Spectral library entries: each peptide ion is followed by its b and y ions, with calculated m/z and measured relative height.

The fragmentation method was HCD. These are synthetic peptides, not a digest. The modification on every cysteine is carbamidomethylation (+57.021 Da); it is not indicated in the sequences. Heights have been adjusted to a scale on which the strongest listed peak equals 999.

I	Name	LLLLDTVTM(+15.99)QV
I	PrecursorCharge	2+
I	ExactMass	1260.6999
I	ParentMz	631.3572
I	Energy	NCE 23
- 118.086,116 (y1)
- 227.175,999 (b2)
- 246.145,496 (y2)
- 340.259,717 (b3)
- 393.180,329 (y3)
- 453.344,259 (b4)
- 494.228,724 (y4)
- 568.370,255 (b5)
- 593.296,170 (y5)
- 669.418,183 (b6)
- 694.344,155 (y6)
- 768.487,257 (b7)
- 809.371,242 (y7)
- 869.534,168 (b8)
- 922.455,310 (y8)
- 1016.570,161 (b9)
- 1035.539,277 (y9)
- 1144.628,181 (b10)
//

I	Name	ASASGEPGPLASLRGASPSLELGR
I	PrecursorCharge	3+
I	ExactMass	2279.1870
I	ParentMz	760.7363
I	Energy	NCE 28
- 159.076,38 (b2)
- 175.119,8 (y1)
- 230.114,9 (b3)
- 317.146,41 (b4)
- 345.224,7 (y3)
- 374.167,12 (b5)
- 386.222,9 (y7++)
- 503.210,65 (b6)
- 571.817,5 (y11++)
- 587.351,2 (y5)
- 600.262,4 (b7)
- 628.359,8 (y12++)
- 657.284,3 (b8)
- 671.875,21 (y13++)
- 674.383,4 (y6)
- 707.394,23 (y14++)
- 711.870,2 (b16++)
- 755.386,12 (b17++)
- 763.936,4 (y15++)
- 771.436,6 (y7)
- 812.462,35 (y16++)
- 840.973,48 (y17++)
- 858.468,5 (y8)
- 889.500,999 (y18++)
- 954.021,48 (y19++)
- 982.532,119 (y20++)
- 986.527,4 (y10)
- 1026.048,89 (y21++)
- 1061.566,29 (y22++)
- 1105.082,3 (y23++)
//

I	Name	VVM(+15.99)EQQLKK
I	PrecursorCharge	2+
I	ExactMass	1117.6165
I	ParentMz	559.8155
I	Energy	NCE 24
- 147.113,269 (y1)
- 199.144,379 (b2)
- 275.208,182 (y2)
- 346.180,180 (b3)
- 460.747,999 (y7++)
- 475.222,44 (b4)
- 510.281,590 (y8++)
- 516.350,58 (y4)
- 644.409,183 (y5)
- 731.339,64 (b6)
- 773.452,378 (y6)
- 844.423,246 (b7)
- 920.487,894 (y7)
- 972.518,133 (b8)
//

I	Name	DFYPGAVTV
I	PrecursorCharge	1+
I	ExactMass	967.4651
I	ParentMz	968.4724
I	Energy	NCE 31
- 219.134,161 (y2)
- 263.103,235 (b2)
- 426.166,132 (b3)
- 543.314,999 (y6)
- 651.277,188 (b6)
//

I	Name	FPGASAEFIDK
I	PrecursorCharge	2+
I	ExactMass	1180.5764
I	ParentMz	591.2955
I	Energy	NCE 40
- 147.113,897 (y1)
- 245.128,297 (b2)
- 262.140,999 (y2)
- 302.150,333 (b3)
- 326.171,55 (y5++)
- 373.187,130 (b4)
- 375.224,375 (y3)
- 460.219,49 (b5)
- 517.761,486 (y10++)
- 522.292,532 (y4)
- 531.256,42 (b6)
- 651.335,185 (y5)
- 660.299,281 (b7)
- 722.372,163 (y6)
- 809.404,273 (y7)
- 880.441,250 (y8)
- 937.463,784 (y9)
- 1034.515,103 (y10)
//

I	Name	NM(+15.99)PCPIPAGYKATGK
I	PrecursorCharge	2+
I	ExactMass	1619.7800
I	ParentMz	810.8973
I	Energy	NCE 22
- 147.113,15 (y1)
- 262.086,359 (b2)
- 305.182,29 (y3)
- 376.219,13 (y4)
- 504.314,14 (y5)
- 519.169,76 (b4)
- 680.358,999 (y13++)
- 724.399,12 (y7)
- 729.306,99 (b6)
- 737.844,8 (b14++)
- 753.876,55 (y14++)
- 892.489,238 (y9)
- 1102.625,214 (y11)
- 1262.656,13 (y12)
- 1316.613,13 (b12)
- 1359.709,436 (y13)
- 1417.660,9 (b13)
//

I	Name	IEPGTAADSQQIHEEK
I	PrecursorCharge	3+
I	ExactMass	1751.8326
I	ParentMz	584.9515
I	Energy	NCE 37
- 147.113,167 (y1)
- 243.134,611 (b2)
- 271.632,29 (y4++)
- 276.155,239 (y2)
- 328.174,41 (y5++)
- 405.198,271 (y3)
- 456.233,20 (y7++)
- 499.749,127 (y8++)
- 542.257,999 (y4)
- 557.262,95 (y9++)
- 592.781,150 (y10++)
- 628.299,141 (y11++)
- 655.341,338 (y5)
- 678.823,69 (y12++)
- 707.334,148 (y13++)
- 755.860,191 (y14++)
- 783.400,250 (y6)
- 911.458,105 (y7)
- 970.448,26 (b10)
- 998.490,328 (y8)
- 1113.517,361 (y9)
- 1184.554,296 (y10)
- 1255.591,137 (y11)
- 1356.639,41 (y12)
- 1413.661,98 (y13)
//

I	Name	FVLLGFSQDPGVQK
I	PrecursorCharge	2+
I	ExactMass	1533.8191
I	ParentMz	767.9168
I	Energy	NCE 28
- 147.113,139 (y1)
- 247.144,974 (b2)
- 275.171,129 (y2)
- 360.228,938 (b3)
- 374.240,51 (y3)
- 429.719,14 (y8++)
- 431.261,72 (y4)
- 473.312,105 (b4)
- 503.254,23 (y9++)
- 528.314,999 (y5)
- 530.334,63 (b5)
- 531.764,16 (y10++)
- 588.306,100 (y11++)
- 643.341,137 (y6)
- 644.848,190 (y12++)
- 677.402,50 (b6)
- 694.383,35 (y13++)
- 764.434,22 (b7)
- 771.400,94 (y7)
- 858.432,380 (y8)
- 1005.500,224 (y9)
- 1007.520,54 (b9)
- 1062.521,946 (y10)
- 1175.605,303 (y11)
- 1288.690,171 (y12)
//

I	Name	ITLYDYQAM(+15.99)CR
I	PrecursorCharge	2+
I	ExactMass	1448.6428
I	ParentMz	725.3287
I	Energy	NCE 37
- 175.119,301 (y1)
- 215.139,999 (b2)
- 328.223,43 (b3)
- 335.150,258 (y2)
- 482.185,162 (y3)
- 553.222,445 (y4)
- 681.281,388 (y5)
- 844.344,505 (y6)
- 959.371,604 (y7)
- 1122.434,371 (y8)
- 1235.518,109 (y9)
- 1336.566,39 (y10)
//

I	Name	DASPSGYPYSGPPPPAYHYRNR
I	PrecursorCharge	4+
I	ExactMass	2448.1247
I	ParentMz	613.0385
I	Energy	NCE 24
- 187.071,314 (b2)
- 274.103,291 (b3)
- 424.220,51 (y10+++)
- 456.570,999 (y11+++)
- 475.578,102 (y12+++)
- 504.588,58 (y13+++)
- 515.210,22 (b6)
- 538.773,29 (y8++)
- 587.299,225 (y9++)
- 591.294,426 (y15+++)
- 635.826,942 (y10++)
- 645.648,51 (y16+++)
- 678.273,226 (b7)
- 684.352,985 (y11++)
- 712.863,589 (y12++)
- 726.017,922 (y19+++)
- 755.027,237 (y20+++)
- 756.379,905 (y13++)
- 775.326,85 (b8)
- 837.910,155 (y14++)
- 886.437,353 (y15++)
- 938.389,52 (b9)
- 1025.421,22 (b10)
- 1082.443,46 (b11)
//

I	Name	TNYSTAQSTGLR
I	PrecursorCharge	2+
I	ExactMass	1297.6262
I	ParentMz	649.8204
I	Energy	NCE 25
- 175.119,60 (y1)
- 216.098,999 (b2)
- 288.203,20 (y2)
- 331.185,7 (y6++)
- 345.224,102 (y3)
- 379.161,371 (b3)
- 417.227,21 (y8++)
- 446.272,96 (y4)
- 460.743,11 (y9++)
- 466.193,93 (b4)
- 533.304,300 (y5)
- 542.275,198 (y10++)
- 567.241,31 (b5)
- 599.297,36 (y11++)
- 638.278,42 (b6)
- 661.363,376 (y6)
- 732.400,450 (y7)
- 766.337,30 (b7)
- 833.448,571 (y8)
- 920.480,989 (y9)
- 954.416,8 (b9)
- 1083.543,742 (y10)
- 1124.522,10 (b11)
- 1197.586,8 (y11)
//

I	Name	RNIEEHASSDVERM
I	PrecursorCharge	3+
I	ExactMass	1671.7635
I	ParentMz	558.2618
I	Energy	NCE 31
- 150.058,8 (y1)
- 306.159,48 (y2)
- 384.235,24 (b3)
- 390.193,999 (b6++)
- 425.712,383 (b7++)
- 435.202,27 (y3)
- 469.228,192 (b8++)
- 512.744,23 (b9++)
- 513.278,179 (b4)
- 516.232,115 (y9++)
- 534.270,145 (y4)
- 570.257,167 (b10++)
- 580.754,67 (y10++)
- 619.792,23 (b11++)
- 642.321,524 (b5)
- 649.297,83 (y5)
- 684.313,34 (b12++)
- 701.817,8 (y12++)
- 736.329,181 (y6)
- 758.838,9 (y13++)
- 779.379,71 (b6)
- 823.361,557 (y7)
- 894.399,364 (y8)
- 1031.458,14 (y9)
//